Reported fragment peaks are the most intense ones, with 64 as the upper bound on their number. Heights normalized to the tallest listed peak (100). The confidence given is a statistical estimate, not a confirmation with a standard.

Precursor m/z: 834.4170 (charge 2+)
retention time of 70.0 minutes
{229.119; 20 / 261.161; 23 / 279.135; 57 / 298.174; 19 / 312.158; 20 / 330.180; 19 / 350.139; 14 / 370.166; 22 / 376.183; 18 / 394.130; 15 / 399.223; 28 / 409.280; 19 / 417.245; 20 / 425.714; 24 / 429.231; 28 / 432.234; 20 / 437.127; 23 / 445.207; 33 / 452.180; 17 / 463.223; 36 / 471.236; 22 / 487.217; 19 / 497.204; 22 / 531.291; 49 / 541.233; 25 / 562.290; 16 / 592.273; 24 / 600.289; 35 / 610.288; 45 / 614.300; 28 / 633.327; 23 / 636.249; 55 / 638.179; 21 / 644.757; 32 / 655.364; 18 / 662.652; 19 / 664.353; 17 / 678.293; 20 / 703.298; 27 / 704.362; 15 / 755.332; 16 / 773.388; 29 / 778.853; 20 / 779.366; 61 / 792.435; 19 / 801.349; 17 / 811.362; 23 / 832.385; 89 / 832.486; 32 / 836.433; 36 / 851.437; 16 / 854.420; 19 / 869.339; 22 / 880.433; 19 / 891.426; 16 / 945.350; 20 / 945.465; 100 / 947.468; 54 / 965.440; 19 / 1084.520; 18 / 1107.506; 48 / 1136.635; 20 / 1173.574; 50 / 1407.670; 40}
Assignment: LFSFDLLDADGGEIR
Probability: 99%
Modifications: none; Chemical formula: C75H114N18O25; Theoretical neutral mass: 1666.8203 Da; Error: -0.5 ppm; Cleavages seen: 7 of 14; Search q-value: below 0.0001
Marked peaks: 417.245 is y3; 531.291 is y5; 832.385 is y8; 945.465 is y9; 1173.574 is y11; 1407.670 is y13; 261.161 is b2; 610.288 is b5; 330.180 is b3-H2O; 592.273 is b5-H2O; 463.223 is SFDL internal; 497.204 is FSFD internal

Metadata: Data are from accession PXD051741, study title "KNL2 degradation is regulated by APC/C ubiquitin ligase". Species of origin: Arabidopsis thaliana. The sample: extract: IgG bead affinity purification, in-gel tryptic digest. The proteins were cleaved with trypsin. Measured on maXis.